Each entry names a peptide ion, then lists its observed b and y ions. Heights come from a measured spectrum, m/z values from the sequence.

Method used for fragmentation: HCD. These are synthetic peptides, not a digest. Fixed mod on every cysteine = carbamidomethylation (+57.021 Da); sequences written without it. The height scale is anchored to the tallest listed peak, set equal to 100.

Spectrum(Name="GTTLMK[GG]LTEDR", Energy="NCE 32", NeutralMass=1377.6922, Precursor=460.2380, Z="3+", mz_values=[159.076,175.119,260.124,260.622,290.146,317.164,373.208,419.188,438.233,503.753,504.249,520.236,633.320,746.387,875.458,1006.499], intensity_values=[12.0,27.0,2.0,2.0,26.0,2.0,4.0,30.0,7.0,17.0,11.0,100.0,66.0,3.0,24.0,19.0], assignment=["b2","y1","b3","y4++","y2","y5++","b4","y3","y6++","y7++","b5","y4","y5","b6","y6","y7"])

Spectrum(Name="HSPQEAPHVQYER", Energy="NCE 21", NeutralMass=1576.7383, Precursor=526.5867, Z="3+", mz_values=[175.119,225.098,416.209,442.704,464.735,467.225,492.238,500.254,556.268,579.252,595.283,628.805,650.289,677.331,694.352,702.321,720.847,831.411,928.464], intensity_values=[4.0,54.0,2.0,7.0,10.0,2.0,6.0,14.0,2.0,8.0,4.0,2.0,4.0,100.0,5.0,4.0,23.0,1.0,3.0], assignment=["y1","b2","y6++","b8++","y7++","y3","b9++","y8++","b10++","b5","y4","y10++","b6","y11++","y5","b12++","y12++","y6","y7"])

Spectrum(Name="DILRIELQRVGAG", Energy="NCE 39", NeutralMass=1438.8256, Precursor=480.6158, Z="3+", mz_values=[147.076,204.098,229.118,459.267,498.303,549.823,569.341,587.326,606.365,611.388,700.410,740.430,829.453,942.537], intensity_values=[6.0,2.0,7.0,8.0,7.0,13.0,5.0,14.0,100.0,3.0,14.0,8.0,8.0,10.0], assignment=["y2","y3","b2","y5","b4","y10++","b9++","y6","y11++","b5","y7","b6","y8","y9"])

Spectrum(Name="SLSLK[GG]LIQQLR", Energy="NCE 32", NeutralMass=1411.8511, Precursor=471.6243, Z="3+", mz_values=[175.119,201.123,272.664,288.155,288.203,329.206,416.262,506.817,544.320,563.359,606.875,643.377,657.404,756.461,770.488,1012.626], intensity_values=[16.0,33.0,2.0,8.0,11.0,1.0,31.0,23.0,100.0,6.0,6.0,5.0,69.0,9.0,77.0,19.0], assignment=["y1","b2","y4++","b3","y2","y5++","y3","y7++","y4","y8++","y9++","b5","y5","b6","y6","y7"])

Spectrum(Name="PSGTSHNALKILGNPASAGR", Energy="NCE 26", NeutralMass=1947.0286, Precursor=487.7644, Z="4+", mz_values=[185.092,232.140,279.653,284.130,303.178,341.151,376.670,390.210,426.238,433.212,461.247,464.253,478.270,496.604,497.259,520.283,542.317,553.801,558.299,567.252,588.655,598.859,610.343,617.666,634.378,638.854,672.342,681.295,691.399,695.875,729.364,752.332,842.448,865.416,955.532], intensity_values=[5.0,5.0,63.0,7.0,10.0,10.0,8.0,100.0,6.0,1.0,26.0,10.0,3.0,30.0,12.0,9.0,3.0,6.0,68.0,4.0,9.0,3.0,3.0,21.0,7.0,18.0,4.0,1.0,8.0,47.0,9.0,3.0,4.0,6.0,3.0], assignment=["b2","y2","y6++","b6++","y3","b7++","b8++","y4","b13+++","b9++","y5","b14+++","y10++","b15+++","b10++","b16+++","y11++","b11++","y6","b6","y18+++","y12++","b12++","y19+++","y13++","b13++","y7","b7","y14++","b14++","y8","b8","y9","b9","y10"])

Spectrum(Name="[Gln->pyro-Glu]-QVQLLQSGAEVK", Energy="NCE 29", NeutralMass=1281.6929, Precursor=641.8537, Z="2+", mz_values=[147.113,211.108,246.181,339.166,375.224,416.232,446.261,452.250,503.282,536.803,565.334,590.314,718.373,780.425,831.457,908.484,944.541], intensity_values=[10.0,6.0,8.0,100.0,3.0,1.0,2.0,48.0,11.0,2.0,10.0,35.0,45.0,2.0,36.0,1.0,13.0], assignment=["y1","b2","y2","b3","y3","y8++","y4","b4","y5","y10++","b5","y6","y7","b7","y8","b9","y9"])

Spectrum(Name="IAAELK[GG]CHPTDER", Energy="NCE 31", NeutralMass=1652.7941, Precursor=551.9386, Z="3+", mz_values=[175.119,185.128,256.166,304.162,309.148,377.678,385.208,419.188,457.693,520.236,578.762,617.289,635.304,699.825,735.344,740.348,754.348,770.862,914.378,1156.516], intensity_values=[6.0,35.0,5.0,42.0,3.0,1.0,4.0,1.0,4.0,2.0,21.0,37.0,36.0,23.0,100.0,2.0,15.0,78.0,13.0,2.0], assignment=["y1","b2","b3","y2","y5++","y6++","b4","y3","y7++","y4","y8++","y5","y9++","y10++","y11++","b12++","y6","y12++","y7","y8"])

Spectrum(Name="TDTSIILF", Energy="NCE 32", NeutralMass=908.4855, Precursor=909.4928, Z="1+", mz_values=[217.082,279.170,318.130,405.162,518.246,631.330], intensity_values=[58.5,29.3,61.0,61.0,100.0,43.9], assignment=["b2","y2","b3","b4","b5","b6"])

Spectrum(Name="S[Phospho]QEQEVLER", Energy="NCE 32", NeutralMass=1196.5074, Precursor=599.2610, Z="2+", mz_values=[175.119,296.064,304.162,387.211,417.246,425.107,516.314,645.357,773.415,902.458,1030.516], intensity_values=[19.0,4.0,17.0,1.0,32.0,3.0,32.0,39.0,100.0,45.0,2.0], assignment=["y1","b2","y2","y6++","y3","b3","y4","y5","y6","y7","y8"])

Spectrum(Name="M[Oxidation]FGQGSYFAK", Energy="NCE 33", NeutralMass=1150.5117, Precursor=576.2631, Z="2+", mz_values=[147.113,218.150,295.111,352.133,365.218,480.191,502.745,528.282,537.213,615.314,624.245,672.335,787.308,800.394,857.415,934.376,1004.484], intensity_values=[46.0,51.0,100.0,54.0,44.0,16.0,44.0,45.0,14.0,17.0,15.0,73.0,20.0,46.0,100.0,26.0,21.0], assignment=["y1","y2","b2","b3","y3","b4","y9++","y4","b5","y5","b6","y6","b7","y7","y8","b8","y9"])

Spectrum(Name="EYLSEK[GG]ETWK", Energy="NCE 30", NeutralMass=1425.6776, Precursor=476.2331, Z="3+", mz_values=[147.113,217.624,293.113,333.192,403.214,406.197,434.240,467.735,511.251,563.282,567.793,622.272,805.420,934.463,1021.495], intensity_values=[60.0,2.0,15.0,43.0,35.0,3.0,48.0,14.0,100.0,71.0,29.0,5.0,56.0,17.0,23.0], assignment=["y1","y3++","b2","y2","y5++","b3","y3","y6++","y7++","y4","y8++","b5","y5","y6","y7"])

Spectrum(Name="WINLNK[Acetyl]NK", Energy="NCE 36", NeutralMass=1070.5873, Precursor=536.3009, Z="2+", mz_values=[147.113,261.156,300.171,414.214,431.261,527.298,545.304,658.388,772.431,885.515], intensity_values=[7.0,28.0,20.0,13.0,46.0,3.0,50.0,37.0,100.0,33.0], assignment=["y1","y2","b2","b3","y3","b4","y4","y5","y6","y7"])